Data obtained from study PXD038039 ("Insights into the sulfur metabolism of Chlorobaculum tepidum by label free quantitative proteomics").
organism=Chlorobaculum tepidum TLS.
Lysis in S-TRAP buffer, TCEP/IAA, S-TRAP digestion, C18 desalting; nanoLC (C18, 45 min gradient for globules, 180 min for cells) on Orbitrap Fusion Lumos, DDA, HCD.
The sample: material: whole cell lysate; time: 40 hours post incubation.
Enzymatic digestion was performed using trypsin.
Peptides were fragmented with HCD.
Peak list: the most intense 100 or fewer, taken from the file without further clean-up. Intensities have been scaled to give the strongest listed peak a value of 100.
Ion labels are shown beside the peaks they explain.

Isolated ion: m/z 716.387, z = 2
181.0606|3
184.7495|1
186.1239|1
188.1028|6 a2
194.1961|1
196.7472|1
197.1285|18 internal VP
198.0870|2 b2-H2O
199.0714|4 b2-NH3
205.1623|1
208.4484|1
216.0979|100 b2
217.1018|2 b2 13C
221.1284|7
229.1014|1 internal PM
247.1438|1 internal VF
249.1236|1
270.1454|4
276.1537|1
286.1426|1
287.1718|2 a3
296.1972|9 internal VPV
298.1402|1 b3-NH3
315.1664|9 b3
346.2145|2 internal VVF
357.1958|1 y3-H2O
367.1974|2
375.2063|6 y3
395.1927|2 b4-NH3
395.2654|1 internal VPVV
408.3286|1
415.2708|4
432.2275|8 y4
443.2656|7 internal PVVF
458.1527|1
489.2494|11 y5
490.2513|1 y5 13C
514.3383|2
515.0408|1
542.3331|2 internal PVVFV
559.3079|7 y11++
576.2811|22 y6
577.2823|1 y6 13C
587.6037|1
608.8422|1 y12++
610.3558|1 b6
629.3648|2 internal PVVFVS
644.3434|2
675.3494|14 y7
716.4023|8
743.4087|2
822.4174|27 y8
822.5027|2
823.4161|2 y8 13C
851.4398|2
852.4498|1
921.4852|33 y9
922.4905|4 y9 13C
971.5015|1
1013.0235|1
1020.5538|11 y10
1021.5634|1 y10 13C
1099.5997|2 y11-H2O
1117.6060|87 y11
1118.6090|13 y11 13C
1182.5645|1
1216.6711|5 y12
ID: TNVPVVFVSGGPMK
Certainty: almost certain
Modified residues: none; Molecular formula: C65H106N16O18S; Monoisotopic mass: 1430.7592 Da; Bonds covered: 10 of 13; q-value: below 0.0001; Precursor neutral mass: 1430.759 Da; Order taken from the database: T1-N2, P12-K14